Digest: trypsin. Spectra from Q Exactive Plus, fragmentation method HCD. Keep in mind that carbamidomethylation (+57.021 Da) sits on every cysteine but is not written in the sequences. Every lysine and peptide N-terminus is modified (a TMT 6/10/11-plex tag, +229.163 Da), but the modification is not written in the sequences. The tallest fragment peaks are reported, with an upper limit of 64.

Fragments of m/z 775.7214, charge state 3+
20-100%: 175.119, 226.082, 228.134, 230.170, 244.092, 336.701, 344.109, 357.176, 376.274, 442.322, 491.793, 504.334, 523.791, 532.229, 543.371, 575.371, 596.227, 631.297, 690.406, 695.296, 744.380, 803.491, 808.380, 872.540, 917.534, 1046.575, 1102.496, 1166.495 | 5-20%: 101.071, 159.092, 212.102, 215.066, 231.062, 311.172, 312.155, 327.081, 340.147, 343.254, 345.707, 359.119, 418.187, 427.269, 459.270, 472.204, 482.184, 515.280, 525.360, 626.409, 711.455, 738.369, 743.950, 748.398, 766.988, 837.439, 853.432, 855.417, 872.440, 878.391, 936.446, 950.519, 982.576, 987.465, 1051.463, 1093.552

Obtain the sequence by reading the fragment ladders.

The neutral mass of the precursor (m/z 775.7214, 3+) is 2324.142 Da.

Reading the y ions from the C-terminus, with water plus a proton (19.018) as the start:
y1 175.119: +156.101 = R
y3 482.184: +307.065 = tentatively C(+57.02) + M(+15.99), order unknown
y4 596.227: +114.043 = N
y5 695.296: +99.069 = V
y6 808.380: +113.084 = L/I
y7 936.446: +128.066 = Q
y8 1051.463: +115.017 = D
y9 1166.495: +115.032 = D
MH+ - last y ion: 1158.65 = an unassigned stretch

b ladder, starting at 1.007 for a proton, read from the N-terminus:
b1 343.254: +342.247 = L/I with the terminal +229.16
b2 442.322: +99.068 = V
b3 543.371: +101.049 = T
b4 690.406: +147.035 = M(+15.99)
b5 803.491: +113.085 = L/I
b6 917.534: +114.043 = N
b7 1046.575: +129.041 = E

Joining the ladders at b 1046.575 and y 1166.495: 113.09 = L/I

Partial sequence: LVTM(+15.99)LNELDDQLVN<307.065>R. Any L could be I.

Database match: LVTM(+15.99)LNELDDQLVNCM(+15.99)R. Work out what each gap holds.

Gap 307.065 -> C(+57.02)M(+15.99) (307.066)
The whole peptide comes to 2324.138 Da, against 2324.142 measured.

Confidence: almost certain
Fragment matches:
175.119 y1
482.184 y3
596.227 y4
695.296 y5
808.380 y6
936.446 y7
1051.463 y8
1166.495 y9
343.254 b1
442.322 b2
543.371 b3
690.406 b4
803.491 b5
917.534 b6
1046.575 b7
418.187 y3-CH4SO
532.229 y4-CH4SO
631.297 y5-CH4SO
744.380 y6-CH4SO
872.440 y7-CH4SO
987.465 y8-CH4SO
1102.496 y9-CH4SO
525.360 b3-H2O
626.409 b4-CH4SO
982.576 b7-CH4SO
357.176 int LNE
359.119 int DDQ
472.204 int NELD
101.071 Imm-Q
230.170 whole tag